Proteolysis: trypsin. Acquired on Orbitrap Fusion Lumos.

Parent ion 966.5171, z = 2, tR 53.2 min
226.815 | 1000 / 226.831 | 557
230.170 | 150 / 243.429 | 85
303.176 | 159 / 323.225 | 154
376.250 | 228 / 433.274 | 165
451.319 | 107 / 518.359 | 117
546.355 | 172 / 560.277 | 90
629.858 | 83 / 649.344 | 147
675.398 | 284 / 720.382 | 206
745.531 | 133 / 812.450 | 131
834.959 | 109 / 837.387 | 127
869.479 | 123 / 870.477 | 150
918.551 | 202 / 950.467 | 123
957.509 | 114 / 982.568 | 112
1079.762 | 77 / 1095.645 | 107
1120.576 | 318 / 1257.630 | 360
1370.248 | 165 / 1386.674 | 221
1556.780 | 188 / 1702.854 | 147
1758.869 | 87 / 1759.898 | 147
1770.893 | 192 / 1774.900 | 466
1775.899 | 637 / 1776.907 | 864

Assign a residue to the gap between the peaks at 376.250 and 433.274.
Gap: 57.024 | Match: glycine (G) | Residue mass: 57.021

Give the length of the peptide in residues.
Residue count: 14.

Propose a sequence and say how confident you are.
(tmtpro)-AGIEHGLLYNQEQR
Assignment confidence: high, 99%

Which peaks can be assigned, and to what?
303.18: y(2)+ | 376.25: b(1)+ | 433.27: b(2)+ | 518.36: a(3)+ | 546.36: b(3)+ | 560.28: y(4)+ | 629.86: b(9)++ | 675.40: b(4)+ | 812.45: b(5)+ | 837.39: y(6)+ | 869.48: b(6)+ | 950.47: y(7)+ | 957.51: precursor-H2O++ | 982.57: b(7)+ | 1095.65: b(8)+ | 1120.58: y(9)+ | 1257.63: y(10)+ | 1386.67: y(11)+ | 1556.78: y(13)+

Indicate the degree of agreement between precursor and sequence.
Using the theoretical m/z of 966.5166, one obtains an error of +0.6 ppm.